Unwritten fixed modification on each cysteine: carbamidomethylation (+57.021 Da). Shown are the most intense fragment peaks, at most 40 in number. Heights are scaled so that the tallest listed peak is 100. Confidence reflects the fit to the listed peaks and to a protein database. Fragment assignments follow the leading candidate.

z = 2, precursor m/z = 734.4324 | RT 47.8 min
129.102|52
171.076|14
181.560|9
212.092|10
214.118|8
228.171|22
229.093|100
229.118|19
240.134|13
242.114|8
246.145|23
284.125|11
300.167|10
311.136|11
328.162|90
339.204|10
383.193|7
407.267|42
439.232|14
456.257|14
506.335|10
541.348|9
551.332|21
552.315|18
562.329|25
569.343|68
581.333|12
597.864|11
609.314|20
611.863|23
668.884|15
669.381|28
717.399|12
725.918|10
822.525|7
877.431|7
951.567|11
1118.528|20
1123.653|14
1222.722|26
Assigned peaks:
1222.72	b11
562.33	b10++
246.15	y2
611.86	b11++
229.12	y2-NH3
668.88	b12++
1123.65	b10
240.13	b2
951.57	b8
725.92	prec-NH3++
339.20	b3
822.53	b7
Assignment: (-17.03)-QKVNKKLETAVNL
Confidence: 99%
Mods: cyclisation to pyroglutamate on the N-terminus | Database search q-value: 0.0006 | Protein's organism: Homo sapiens | Measured neutral mass: 1466.850 Da

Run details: Organism of origin: Homo sapiens. Proteins were proteolysed with chymotrypsin. The instrument was Orbitrap Eclipse, and the fragmentation method was HCD.